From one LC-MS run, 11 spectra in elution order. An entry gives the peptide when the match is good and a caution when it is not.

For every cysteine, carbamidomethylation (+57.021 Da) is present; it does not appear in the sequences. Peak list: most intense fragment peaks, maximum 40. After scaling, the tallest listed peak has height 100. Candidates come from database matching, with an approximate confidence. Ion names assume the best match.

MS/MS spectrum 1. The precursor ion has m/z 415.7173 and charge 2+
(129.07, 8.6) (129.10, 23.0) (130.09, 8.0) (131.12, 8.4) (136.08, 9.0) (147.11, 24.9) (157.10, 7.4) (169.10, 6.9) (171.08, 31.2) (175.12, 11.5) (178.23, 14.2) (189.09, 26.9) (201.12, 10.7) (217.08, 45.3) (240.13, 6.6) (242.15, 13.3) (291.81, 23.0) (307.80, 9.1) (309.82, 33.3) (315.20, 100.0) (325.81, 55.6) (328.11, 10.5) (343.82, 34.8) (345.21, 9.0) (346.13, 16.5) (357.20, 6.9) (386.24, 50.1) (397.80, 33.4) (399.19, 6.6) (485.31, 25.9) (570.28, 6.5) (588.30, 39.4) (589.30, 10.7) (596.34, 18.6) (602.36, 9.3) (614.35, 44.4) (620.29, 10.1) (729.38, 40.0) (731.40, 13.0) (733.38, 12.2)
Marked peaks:
| m/z | ion |
|---|---|
| 147.11 | y1 |
| 315.20 | y3 |
| 386.24 | y4 |
| 485.31 | y5 |
| 614.35 | y6 |
| 729.38 | y7 |
| 217.08 | b2 |
| 346.13 | b3 |
| 129.10 | y1-H2O |
| 130.09 | y1-NH3 |
| 201.12 | y2-NH3 |
| 596.34 | y6-H2O |
| 328.11 | b3-H2O |
| 189.09 | a2 |
| 169.10 | int. AP |
| 240.13 | int. APA |
Top candidate: TDEVAPAK, probability 0.99

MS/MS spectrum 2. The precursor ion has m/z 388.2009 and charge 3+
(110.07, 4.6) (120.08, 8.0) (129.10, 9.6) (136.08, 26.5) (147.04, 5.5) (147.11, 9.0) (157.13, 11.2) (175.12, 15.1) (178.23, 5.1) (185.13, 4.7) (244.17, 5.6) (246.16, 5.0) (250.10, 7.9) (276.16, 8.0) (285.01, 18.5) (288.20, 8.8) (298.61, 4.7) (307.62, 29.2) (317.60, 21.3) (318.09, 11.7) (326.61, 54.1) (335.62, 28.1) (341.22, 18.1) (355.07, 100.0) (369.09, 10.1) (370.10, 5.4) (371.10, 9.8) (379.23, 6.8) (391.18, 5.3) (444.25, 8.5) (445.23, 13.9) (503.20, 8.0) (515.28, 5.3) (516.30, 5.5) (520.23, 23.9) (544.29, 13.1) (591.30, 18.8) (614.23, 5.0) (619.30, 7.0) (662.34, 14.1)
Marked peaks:
| m/z | ion |
|---|---|
| 175.12 | y1 |
| 246.16 | y2 |
| 520.23 | y4 |
| 619.30 | y5 |
| 445.23 | b4 |
| 544.29 | b5 |
| 503.20 | y4-NH3 |
| 516.30 | a5 |
Top candidate: KGVCVVNCAR, probability 0.90

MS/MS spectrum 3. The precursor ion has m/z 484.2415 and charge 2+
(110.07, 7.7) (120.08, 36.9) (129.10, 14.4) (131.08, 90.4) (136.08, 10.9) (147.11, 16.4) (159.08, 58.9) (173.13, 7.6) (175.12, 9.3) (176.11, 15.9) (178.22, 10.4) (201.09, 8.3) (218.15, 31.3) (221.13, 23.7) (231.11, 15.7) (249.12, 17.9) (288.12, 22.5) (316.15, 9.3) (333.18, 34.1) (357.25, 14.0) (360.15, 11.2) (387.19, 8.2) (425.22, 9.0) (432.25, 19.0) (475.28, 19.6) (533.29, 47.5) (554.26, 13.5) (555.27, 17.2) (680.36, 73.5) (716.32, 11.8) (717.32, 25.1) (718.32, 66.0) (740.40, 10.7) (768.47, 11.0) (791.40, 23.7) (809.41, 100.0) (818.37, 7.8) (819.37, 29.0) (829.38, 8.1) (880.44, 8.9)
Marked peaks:
| m/z | ion |
|---|---|
| 147.11 | y1 |
| 218.15 | y2 |
| 333.18 | y3 |
| 432.25 | y4 |
| 533.29 | y5 |
| 680.36 | y6 |
| 809.41 | y7 |
| 880.44 | y8 |
| 159.08 | b2 |
| 288.12 | b3 |
| 129.10 | y1-H2O |
| 316.15 | y3-NH3 |
| 791.40 | y7-H2O |
| 131.08 | a2 |
| 201.09 | int. AE |
| 120.08 | F immonium |
Top candidate: SAEFTVDAK, probability 0.99
Likely co-fragmented peptide: FTYEYSR, 2+, precursor 483.22. Ions: y1 175.12, b2 249.12, y3 425.22, y4 554.26, y5 717.32, y6 818.37

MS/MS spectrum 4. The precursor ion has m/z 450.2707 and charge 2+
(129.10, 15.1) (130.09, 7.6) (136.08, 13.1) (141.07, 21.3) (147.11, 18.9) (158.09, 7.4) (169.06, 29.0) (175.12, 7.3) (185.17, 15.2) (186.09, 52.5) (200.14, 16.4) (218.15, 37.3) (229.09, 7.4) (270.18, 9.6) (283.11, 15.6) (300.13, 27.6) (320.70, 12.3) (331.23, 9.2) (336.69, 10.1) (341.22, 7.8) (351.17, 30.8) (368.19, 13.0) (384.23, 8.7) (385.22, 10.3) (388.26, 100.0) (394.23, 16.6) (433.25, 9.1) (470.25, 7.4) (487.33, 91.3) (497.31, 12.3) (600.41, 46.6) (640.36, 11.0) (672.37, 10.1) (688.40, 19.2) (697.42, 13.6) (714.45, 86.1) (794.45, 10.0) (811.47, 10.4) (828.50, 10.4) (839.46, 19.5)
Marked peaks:
| m/z | ion |
|---|---|
| 147.11 | y1 |
| 218.15 | y2 |
| 331.23 | y3 |
| 388.26 | y4 |
| 487.33 | y5 |
| 600.41 | y6 |
| 714.45 | y7 |
| 828.50 | y8 |
| 186.09 | b2 |
| 300.13 | b3 |
| 129.10 | y1-H2O |
| 130.09 | y1-NH3 |
| 200.14 | y2-H2O |
| 697.42 | y7-NH3 |
| 811.47 | y8-NH3 |
| 169.06 | b2-NH3 |
| 283.11 | b3-NH3 |
| 158.09 | a2 |
| 229.09 | int. NN |
| 270.18 | int. LVG |
| 384.23 | int. NLVG |
Top candidate: ANNLVGLAK, probability 0.99

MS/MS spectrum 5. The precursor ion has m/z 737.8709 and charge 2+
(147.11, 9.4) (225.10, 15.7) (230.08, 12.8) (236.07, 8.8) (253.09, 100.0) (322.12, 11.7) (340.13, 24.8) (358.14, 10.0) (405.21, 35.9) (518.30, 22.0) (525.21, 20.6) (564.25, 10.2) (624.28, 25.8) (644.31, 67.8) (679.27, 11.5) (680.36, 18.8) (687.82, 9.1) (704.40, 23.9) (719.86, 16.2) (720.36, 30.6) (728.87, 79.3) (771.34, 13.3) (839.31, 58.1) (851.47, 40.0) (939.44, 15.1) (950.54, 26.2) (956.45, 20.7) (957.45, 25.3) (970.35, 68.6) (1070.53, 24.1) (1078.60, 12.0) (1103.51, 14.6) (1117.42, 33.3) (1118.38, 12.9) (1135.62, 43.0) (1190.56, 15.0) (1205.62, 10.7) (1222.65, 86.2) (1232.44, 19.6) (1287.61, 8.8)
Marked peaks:
| m/z | ion |
|---|---|
| 147.11 | y1 |
| 405.21 | y4 |
| 518.30 | y5 |
| 704.40 | y7 |
| 851.47 | y8 |
| 950.54 | y9 |
| 1078.60 | y10 |
| 1135.62 | y11 |
| 1222.65 | y12 |
| 680.36 | y13^2 |
| 253.09 | b2 |
| 340.13 | b3 |
| 525.21 | b5 |
| 624.28 | b6 |
| 771.34 | b7 |
| 957.45 | b9 |
| 1070.53 | b10 |
| 1205.62 | y12-NH3 |
| 322.12 | b3-H2O |
| 939.44 | b9-H2O |
| 225.10 | a2 |
| 728.87 | precursor-H2O^2 |
Top candidate: DHSGQVFSVISNGK, probability 0.99
Likely co-fragmented peptide: GANDFMCDEMER, 2+, precursor 737.78. Ions: b4 358.14, y4 564.25, y5 679.27, y6 839.31, y7 970.35, y8 1117.42, y9 1232.44

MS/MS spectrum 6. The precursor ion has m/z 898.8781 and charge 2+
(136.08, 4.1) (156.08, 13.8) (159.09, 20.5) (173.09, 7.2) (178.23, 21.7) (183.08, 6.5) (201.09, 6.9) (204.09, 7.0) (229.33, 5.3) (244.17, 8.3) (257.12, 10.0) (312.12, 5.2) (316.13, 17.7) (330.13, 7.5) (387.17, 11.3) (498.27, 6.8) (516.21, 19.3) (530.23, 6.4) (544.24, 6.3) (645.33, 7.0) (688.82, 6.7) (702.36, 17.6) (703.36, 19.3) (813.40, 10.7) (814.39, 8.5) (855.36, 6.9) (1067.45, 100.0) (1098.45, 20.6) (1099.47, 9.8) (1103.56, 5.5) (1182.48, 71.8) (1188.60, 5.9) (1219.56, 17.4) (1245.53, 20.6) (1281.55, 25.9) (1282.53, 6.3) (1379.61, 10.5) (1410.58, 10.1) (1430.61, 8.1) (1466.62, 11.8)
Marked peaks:
| m/z | ion |
|---|---|
| 855.36 | y6 |
| 1067.45 | y8 |
| 1182.48 | y9 |
| 1281.55 | y10 |
| 1410.58 | y11 |
| 201.09 | b2 |
| 387.17 | b3 |
| 516.21 | b4 |
| 183.08 | b2-H2O |
| 173.09 | a2 |
| 316.13 | int. EW |
| 530.23 | int. WEVD |
| 544.24 | int. EWEV |
| 136.08 | Y immonium |
| 159.09 | W immonium |
Top candidate: AEWEVDPDYCEEVR, probability 0.90

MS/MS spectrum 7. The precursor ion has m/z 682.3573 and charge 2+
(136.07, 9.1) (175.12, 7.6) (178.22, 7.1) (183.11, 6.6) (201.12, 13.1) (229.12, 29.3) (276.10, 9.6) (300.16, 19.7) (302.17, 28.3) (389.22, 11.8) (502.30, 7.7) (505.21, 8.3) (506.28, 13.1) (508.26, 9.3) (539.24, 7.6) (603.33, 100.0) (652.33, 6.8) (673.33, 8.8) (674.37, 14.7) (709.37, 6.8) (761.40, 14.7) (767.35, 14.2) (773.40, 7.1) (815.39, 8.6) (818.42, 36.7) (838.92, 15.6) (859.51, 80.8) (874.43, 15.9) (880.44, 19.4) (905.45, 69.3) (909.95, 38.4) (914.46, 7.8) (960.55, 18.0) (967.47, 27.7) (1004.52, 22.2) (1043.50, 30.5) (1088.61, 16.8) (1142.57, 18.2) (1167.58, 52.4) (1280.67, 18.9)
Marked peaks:
| m/z | ion |
|---|---|
| 175.12 | y1 |
| 389.22 | y3 |
| 502.30 | y4 |
| 859.51 | y7 |
| 960.55 | y8 |
| 1088.61 | y9 |
| 276.10 | b3 |
| 505.21 | b5 |
Top candidate: AGM[+15.9949]QTPFLIVDR, probability 0.99
Likely co-fragmented peptide: LDAAMAGHIYVSGSAPSFPR, 3+, precursor 683.01. Ions: b2 229.12, b3 300.16, y4 506.28, y5 603.33, y6 674.37, y7 761.40, b8 767.35, y8 818.42, b9 880.44, y9 905.45, y10 1004.52, b10 1043.50, b11 1142.57, y11 1167.58, y12 1280.67

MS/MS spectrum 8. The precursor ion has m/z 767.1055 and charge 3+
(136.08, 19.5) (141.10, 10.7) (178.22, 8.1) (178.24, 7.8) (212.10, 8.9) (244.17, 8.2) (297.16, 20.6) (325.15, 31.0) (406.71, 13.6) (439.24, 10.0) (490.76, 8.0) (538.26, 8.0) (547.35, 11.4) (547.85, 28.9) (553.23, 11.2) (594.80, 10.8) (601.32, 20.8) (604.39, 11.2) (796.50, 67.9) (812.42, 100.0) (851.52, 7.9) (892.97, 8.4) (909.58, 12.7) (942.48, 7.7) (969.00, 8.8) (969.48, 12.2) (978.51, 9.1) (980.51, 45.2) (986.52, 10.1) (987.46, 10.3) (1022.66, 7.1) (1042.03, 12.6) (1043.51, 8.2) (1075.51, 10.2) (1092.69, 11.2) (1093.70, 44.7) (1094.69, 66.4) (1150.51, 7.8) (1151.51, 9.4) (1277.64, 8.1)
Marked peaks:
| m/z | ion |
|---|---|
| 796.50 | y7 |
| 909.58 | y8 |
| 1022.66 | y9 |
| 1093.70 | y10 |
| 547.35 | y10^2 |
| 1277.64 | b12 |
| 1075.51 | b10-H2O |
| 136.08 | Y immonium |
Top candidate: IYSNQSALESLALIPLQTPLK, probability 0.60
Likely co-fragmented peptide: APSAEVEMTAYVILAHVTAQPAPNPEDLK, 4+, precursor 766.40. Ions: y5 601.32, y7 812.42, y9 980.51, b11 1150.51

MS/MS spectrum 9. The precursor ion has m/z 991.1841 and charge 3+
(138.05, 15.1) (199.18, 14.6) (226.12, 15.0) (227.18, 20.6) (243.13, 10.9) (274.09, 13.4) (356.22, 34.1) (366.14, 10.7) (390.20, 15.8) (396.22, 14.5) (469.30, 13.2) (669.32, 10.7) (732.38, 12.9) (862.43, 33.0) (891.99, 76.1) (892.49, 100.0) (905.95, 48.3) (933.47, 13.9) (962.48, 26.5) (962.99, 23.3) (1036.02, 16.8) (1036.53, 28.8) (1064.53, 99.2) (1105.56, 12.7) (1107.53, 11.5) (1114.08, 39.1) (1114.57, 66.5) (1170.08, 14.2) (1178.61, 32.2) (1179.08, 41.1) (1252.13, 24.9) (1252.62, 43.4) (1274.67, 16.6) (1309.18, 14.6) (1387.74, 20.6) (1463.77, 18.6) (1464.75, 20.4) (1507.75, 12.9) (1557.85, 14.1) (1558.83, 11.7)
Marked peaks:
| m/z | ion |
|---|---|
| 1107.53 | y8 |
| 862.43 | y14^2 |
| 905.95 | y15^2 |
| 962.48 | y16^2 |
| 1036.02 | y17^2 |
| 1064.53 | y18^2 |
| 1114.08 | y19^2 |
| 1178.61 | y20^2 |
| 1252.13 | y21^2 |
| 227.18 | b2 |
| 356.22 | b3 |
| 469.30 | b4 |
| 1105.56 | y19-NH3^2 |
| 1170.08 | y20-NH3^2 |
| 199.18 | a2 |
| 243.13 | int. IE |
| 1036.53 | y17^2 isotope |
Top candidate: IIELFEVGFLSPATFTVYEYHRPDK, probability 0.90

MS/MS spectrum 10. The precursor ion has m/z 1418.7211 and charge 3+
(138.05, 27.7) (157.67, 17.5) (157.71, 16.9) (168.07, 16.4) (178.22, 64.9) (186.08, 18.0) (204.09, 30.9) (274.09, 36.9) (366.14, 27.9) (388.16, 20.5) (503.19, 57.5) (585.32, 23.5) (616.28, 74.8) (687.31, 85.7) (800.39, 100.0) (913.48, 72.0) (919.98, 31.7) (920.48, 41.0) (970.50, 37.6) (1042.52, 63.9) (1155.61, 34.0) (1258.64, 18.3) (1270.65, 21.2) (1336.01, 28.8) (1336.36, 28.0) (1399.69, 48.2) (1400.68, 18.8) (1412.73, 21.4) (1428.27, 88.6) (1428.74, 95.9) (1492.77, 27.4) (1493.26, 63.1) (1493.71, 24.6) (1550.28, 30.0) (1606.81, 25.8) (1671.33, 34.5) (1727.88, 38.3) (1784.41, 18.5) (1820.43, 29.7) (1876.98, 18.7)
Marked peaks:
| m/z | ion |
|---|---|
| 585.32 | y9^2 |
| 919.98 | y15^2 |
| 970.50 | y16^2 |
| 1258.64 | y21^2 |
| 1492.77 | y25^2 |
| 1550.28 | y26^2 |
| 1606.81 | y27^2 |
| 1671.33 | y28^2 |
| 1727.88 | y29^2 |
| 1784.41 | y30^2 |
| 388.16 | b3 |
| 503.19 | b4 |
| 616.28 | b5 |
| 687.31 | b6 |
| 800.39 | b7 |
| 913.48 | b8 |
| 1042.52 | b9 |
| 1155.61 | b10 |
| 1270.65 | b11 |
| 1399.69 | b12 |
| 1412.73 | precursor-H2O^3 |
| 920.48 | y15^2 isotope |
| 1493.26 | y25^2 isotope |
Top candidate: YSHDIALLELDEPLELNSYVTPICIADRDYTNIFLK, probability 0.90

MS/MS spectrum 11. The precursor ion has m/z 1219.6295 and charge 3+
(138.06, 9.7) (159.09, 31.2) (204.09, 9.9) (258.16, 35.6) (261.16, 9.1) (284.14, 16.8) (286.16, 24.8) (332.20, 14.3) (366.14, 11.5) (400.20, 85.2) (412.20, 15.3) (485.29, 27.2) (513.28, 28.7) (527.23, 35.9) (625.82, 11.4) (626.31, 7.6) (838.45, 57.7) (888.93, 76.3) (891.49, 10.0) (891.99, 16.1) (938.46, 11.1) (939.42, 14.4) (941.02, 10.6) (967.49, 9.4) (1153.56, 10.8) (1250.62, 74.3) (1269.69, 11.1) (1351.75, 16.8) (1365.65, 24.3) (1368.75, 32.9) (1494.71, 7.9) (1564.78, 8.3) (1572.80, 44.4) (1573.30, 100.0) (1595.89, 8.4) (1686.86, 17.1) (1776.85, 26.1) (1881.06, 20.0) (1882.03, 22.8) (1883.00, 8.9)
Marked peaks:
| m/z | ion |
|---|---|
| 261.16 | y3 |
| 332.20 | y4 |
| 838.45 | y8 |
| 967.49 | y9 |
| 1153.56 | y10 |
| 1250.62 | y11 |
| 625.82 | y11^2 |
| 1365.65 | y12 |
| 1776.85 | y15 |
| 888.93 | y15^2 |
| 938.46 | y16^2 |
| 1572.80 | y27^2 |
| 286.16 | b2 |
| 400.20 | b3 |
| 513.28 | b4 |
| 1351.75 | b11 |
| 891.49 | b15^2 |
| 941.02 | b16^2 |
| 258.16 | a2 |
| 485.29 | a4 |
| 284.14 | int. PW |
| 412.20 | int. PWQ |
| 527.23 | int. PWQD |
| 159.09 | W immonium |
| 891.99 | b15^2 isotope |
| 1573.30 | y27^2 isotope |
Top candidate: WVNLPEETLLRPAYVVPWQDPWEPFYVAGGK, probability 0.90

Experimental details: Enzyme used for proteolysis: trypsin. Acquisition details: instrument Orbitrap Fusion Lumos, fragmentation HCD.